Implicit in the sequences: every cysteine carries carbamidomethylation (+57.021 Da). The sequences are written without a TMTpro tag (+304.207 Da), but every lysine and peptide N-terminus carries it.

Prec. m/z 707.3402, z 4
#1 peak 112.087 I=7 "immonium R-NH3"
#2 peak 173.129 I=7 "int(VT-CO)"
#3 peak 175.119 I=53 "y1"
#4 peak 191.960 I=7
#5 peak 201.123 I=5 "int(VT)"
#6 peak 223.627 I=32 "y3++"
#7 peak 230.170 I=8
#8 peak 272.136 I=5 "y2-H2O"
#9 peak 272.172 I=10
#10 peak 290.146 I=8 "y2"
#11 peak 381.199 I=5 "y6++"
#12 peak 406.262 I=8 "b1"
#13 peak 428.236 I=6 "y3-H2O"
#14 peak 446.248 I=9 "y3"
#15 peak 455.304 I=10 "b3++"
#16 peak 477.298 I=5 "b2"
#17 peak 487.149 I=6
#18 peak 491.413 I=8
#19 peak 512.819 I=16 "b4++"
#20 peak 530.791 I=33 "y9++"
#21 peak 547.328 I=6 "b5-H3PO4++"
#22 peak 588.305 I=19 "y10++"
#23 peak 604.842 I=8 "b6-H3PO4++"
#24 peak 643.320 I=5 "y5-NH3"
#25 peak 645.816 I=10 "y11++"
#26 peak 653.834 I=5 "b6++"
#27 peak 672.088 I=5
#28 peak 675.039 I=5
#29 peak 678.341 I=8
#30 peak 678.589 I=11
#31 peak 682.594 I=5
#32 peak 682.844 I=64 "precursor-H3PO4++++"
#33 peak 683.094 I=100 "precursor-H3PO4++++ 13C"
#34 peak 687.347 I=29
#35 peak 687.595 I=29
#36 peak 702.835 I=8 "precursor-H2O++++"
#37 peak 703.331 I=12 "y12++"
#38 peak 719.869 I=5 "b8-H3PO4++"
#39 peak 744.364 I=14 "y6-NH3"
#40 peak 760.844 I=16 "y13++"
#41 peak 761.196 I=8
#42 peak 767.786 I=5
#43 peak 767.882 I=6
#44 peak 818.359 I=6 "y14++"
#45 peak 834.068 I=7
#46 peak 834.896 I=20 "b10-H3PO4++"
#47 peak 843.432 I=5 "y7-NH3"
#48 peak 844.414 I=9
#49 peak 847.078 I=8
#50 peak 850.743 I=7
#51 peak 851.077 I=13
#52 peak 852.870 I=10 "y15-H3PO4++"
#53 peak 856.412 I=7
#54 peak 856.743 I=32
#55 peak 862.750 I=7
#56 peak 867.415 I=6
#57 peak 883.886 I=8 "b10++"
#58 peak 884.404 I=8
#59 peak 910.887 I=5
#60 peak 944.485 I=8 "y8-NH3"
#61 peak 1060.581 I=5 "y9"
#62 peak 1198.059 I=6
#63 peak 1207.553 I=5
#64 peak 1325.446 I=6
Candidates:
  TAKDS[Phospho]DDDDDVTVTVDRDR: 99%
Modified residues: phosphorylation on S5 | Elemental formula: C99[13C]14H187N28[15N]4O49P | Calculated monoisotopic mass: 2825.3213 Da | Intensity explained: 66% | Backbone bonds with an ion: 14 of 18 | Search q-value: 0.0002 | Organism: Mus musculus

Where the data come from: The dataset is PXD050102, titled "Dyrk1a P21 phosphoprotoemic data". This one is from Mus musculus. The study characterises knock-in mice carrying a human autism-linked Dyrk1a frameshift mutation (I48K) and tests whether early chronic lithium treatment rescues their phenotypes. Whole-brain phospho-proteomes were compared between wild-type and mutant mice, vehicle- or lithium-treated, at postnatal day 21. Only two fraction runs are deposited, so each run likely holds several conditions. Sample details: material: whole brain; time: postnatal day 21; extract: phosphopeptide immunoaffinity enrichment. Digestion: trypsin. The measurements used Orbitrap Fusion as the mass spectrometer and HCD for fragmentation.